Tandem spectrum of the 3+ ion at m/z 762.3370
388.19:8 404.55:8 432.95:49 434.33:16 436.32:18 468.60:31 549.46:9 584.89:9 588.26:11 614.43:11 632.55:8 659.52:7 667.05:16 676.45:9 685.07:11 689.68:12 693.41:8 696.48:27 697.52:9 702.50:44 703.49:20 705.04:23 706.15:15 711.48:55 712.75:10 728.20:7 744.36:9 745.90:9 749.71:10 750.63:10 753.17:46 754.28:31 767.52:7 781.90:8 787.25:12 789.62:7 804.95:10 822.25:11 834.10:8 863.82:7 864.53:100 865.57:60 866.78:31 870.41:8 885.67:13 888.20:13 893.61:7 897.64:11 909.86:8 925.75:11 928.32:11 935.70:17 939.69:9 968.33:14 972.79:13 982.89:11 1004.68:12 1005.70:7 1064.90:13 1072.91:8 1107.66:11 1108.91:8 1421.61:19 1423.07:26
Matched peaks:
436.32,y3
549.46,y4
696.48,y5
767.52,y6
864.53,y7
432.95,y7^2+
935.70,y8
468.60,y8^2+
728.20,y12^2+
702.50,b6
1421.61,b12
711.48,b12^2+
925.75,b16^2+
982.89,b17^2+
667.05,b11-18^2+
697.52,y5 isotope
703.49,b6 isotope
865.57,y7 isotope
Ranked matches:
1) EKEAEDEENFEAPAFLNM[Oxidation]R (99%)
Modified residues: oxidation on M18 | Calculated mass: 2283.9954 Da | Bond coverage: 9 of 18 | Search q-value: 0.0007 | Protein match: Cell division cycle-associated protein 2 (CDCA2, Q69YH5) | Position in protein: 370-388 | Organism: Homo sapiens | Neutral mass: 2283.989 Da

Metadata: Organism: Homo sapiens. The proteins were cleaved with trypsin. The instrument in this experiment was LTQ Orbitrap Velos; ions were fragmented by CID. Low-resolution MS/MS; allow 0.5 m/z on fragment masses.